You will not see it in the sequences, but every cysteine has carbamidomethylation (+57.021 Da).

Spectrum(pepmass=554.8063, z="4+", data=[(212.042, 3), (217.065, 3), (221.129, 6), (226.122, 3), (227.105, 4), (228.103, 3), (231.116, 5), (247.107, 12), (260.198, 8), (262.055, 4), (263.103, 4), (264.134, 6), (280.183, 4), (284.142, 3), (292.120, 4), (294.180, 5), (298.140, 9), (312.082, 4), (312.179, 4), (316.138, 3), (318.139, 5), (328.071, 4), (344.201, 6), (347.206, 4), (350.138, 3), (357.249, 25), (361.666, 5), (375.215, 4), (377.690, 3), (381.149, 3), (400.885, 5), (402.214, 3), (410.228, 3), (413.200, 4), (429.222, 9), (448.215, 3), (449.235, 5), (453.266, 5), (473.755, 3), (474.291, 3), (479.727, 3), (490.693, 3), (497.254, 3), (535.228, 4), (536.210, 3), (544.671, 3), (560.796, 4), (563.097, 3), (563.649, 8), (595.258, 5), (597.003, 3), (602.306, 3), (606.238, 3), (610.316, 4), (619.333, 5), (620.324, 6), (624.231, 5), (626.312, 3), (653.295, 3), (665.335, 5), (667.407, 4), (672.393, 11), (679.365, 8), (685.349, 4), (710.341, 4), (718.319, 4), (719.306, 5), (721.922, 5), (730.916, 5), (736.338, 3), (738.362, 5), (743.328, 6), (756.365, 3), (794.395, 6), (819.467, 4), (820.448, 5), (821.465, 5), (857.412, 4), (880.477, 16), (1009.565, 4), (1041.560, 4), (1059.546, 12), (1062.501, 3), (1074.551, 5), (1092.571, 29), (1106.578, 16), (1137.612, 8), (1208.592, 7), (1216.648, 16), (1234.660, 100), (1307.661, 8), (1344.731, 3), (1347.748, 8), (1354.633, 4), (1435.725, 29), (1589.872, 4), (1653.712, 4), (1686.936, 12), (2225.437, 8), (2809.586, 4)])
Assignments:
y9: 1009.57
y10 +Q: 1137.61
y11 +P: 1234.66
y12 +L: 1347.75
y13^2 +I: 730.92
y14 +E: 1589.87
y15 +P: 1686.94
b7: 756.37
y6-H2O: 665.34
y10-NH3^2: 560.80
y11-H2O: 1216.65
y13-H2O^2: 721.92
b3-H2O: 298.14
b7-H2O: 738.36
Top candidate: DSLITPEILPQLGRQPSSHK (confidence 90%)
Mass error: +0.0 ppm
Intensity explained: 28%
Order not fixed by the main ion series: D1-T5, L12-K20

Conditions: The biological material was derived from Saccharomyces cerevisiae. Cleaved with trypsin. The spectra were recorded on impact II. Fragment peaks have been charge-reduced to 1+ wherever their charge could be determined.